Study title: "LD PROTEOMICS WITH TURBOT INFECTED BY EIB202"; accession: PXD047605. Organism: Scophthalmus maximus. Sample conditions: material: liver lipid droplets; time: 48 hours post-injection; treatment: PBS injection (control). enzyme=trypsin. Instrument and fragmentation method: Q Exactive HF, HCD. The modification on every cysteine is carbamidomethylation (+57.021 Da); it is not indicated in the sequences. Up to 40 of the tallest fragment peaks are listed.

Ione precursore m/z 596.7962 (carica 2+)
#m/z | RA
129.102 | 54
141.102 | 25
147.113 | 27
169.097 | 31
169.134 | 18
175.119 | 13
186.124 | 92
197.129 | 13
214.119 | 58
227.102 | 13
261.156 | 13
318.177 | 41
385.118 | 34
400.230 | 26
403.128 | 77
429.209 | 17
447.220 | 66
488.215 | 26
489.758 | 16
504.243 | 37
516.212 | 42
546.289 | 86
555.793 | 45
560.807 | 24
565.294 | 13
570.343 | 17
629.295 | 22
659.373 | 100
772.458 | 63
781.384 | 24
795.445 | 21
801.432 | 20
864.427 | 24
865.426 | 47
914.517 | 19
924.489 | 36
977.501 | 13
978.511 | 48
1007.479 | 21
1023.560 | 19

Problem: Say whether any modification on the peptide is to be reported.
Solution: Yes, list oxidation on M4.

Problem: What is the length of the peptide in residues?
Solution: Length: 11 residues.

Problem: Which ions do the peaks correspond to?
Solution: 147.113 = y1+ +K | 261.156 = y2+ +N | 318.177 = y3+ +G | 447.220 = y4+ +E | 546.289 = y5+ +V | 659.373 = y6+ +L | 772.458 = y7+ +L | 129.102 = y1-H2O+ | 429.209 = y4-H2O+ | 403.128 = b4-H2O+ | 516.212 = b5-H2O+ | 629.295 = b6-H2O+

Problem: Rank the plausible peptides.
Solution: {"EGSM[+15.9949]LLVEGNK": "99%"}

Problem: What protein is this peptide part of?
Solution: dipeptidase E (si:dkey-69o16.5, A0A8D3AVJ4), residues 196 to 206 (shared; other genes: 1).

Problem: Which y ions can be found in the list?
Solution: y1, y2, y3, y4, y5, y6 and y7.

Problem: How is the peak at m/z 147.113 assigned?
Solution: The peak at m/z 147.113 is y1+: the last residue (K), charge 1+.

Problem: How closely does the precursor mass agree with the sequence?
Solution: Theoretical m/z = 596.7975, thus error = -2.3 ppm.